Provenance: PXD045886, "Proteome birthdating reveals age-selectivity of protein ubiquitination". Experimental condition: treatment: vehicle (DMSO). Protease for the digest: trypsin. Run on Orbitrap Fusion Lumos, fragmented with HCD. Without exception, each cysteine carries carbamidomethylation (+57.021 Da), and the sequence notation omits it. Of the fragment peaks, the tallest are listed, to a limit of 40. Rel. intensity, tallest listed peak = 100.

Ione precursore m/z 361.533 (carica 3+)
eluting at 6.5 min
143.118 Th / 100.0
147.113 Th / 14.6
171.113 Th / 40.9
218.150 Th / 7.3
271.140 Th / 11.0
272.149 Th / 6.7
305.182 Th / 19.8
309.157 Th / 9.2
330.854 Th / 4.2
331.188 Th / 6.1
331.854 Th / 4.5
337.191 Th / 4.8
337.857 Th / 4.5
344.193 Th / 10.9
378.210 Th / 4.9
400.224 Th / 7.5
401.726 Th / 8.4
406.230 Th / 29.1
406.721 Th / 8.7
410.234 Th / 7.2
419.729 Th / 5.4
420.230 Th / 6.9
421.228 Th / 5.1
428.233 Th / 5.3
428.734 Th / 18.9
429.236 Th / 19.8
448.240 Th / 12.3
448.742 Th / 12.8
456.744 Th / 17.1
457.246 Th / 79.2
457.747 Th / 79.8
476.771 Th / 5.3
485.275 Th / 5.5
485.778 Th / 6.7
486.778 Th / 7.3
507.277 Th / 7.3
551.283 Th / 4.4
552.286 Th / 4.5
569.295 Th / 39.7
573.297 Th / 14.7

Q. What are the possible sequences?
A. AVTK[+114.0429]YTSAK [99%]

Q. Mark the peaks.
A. y1 at 147.113, y2 at 218.150, y3 at 305.182, y4 at 406.230, y5 at 569.295, y7²⁺ at 456.744, y8³⁺ at 337.857, b2 at 171.113, y5-H2O at 551.283, a2 at 143.118, internal TK[+114.0429] at 344.193